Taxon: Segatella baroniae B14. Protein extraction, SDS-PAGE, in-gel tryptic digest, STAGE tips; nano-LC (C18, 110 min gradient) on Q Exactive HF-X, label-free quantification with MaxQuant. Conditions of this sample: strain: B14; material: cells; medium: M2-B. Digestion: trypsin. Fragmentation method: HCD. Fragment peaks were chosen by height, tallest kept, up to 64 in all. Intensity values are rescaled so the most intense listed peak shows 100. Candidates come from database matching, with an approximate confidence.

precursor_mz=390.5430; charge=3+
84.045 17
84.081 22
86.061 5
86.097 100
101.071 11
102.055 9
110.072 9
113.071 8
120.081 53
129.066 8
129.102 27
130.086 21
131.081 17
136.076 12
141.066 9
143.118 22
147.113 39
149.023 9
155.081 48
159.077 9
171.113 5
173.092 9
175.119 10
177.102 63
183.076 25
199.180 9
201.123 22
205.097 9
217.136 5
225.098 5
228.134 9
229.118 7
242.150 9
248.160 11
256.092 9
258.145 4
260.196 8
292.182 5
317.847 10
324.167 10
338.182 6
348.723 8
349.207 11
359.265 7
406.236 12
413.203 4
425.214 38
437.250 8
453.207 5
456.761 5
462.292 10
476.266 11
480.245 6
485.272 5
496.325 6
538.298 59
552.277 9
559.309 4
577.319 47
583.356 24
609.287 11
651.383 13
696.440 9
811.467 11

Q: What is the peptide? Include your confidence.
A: EAGTDLSHVIK
P(correct): 99%

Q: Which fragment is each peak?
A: 86.10 imm L/I, 147.11 y1, 129.10 y1-H2O, 183.08 b2-H2O, 583.36 y5, 84.08 imm K-NH3, 130.09 y1-NH3, 84.05 imm E-H2O, 406.24 y7++, 476.27 y9-H2O++, 811.47 y7, 324.17 internal-SHV, 110.07 imm H, 102.06 a1, 173.09 a2, 696.44 y6, 260.20 y2, 437.25 internal-LSHV, 348.72 y6++, 359.27 y3, 496.33 y4, 292.18 y5++, 485.27 y9++, 456.76 y8++, 453.21 internal-DLSH
Likely also present: GAILSYR, 2+, precursor 390.22. Ions: 129.07 b2, 175.12 y1, 242.15 b3, 338.18 y2, 425.21 y3, 538.30 y4, 651.38 y5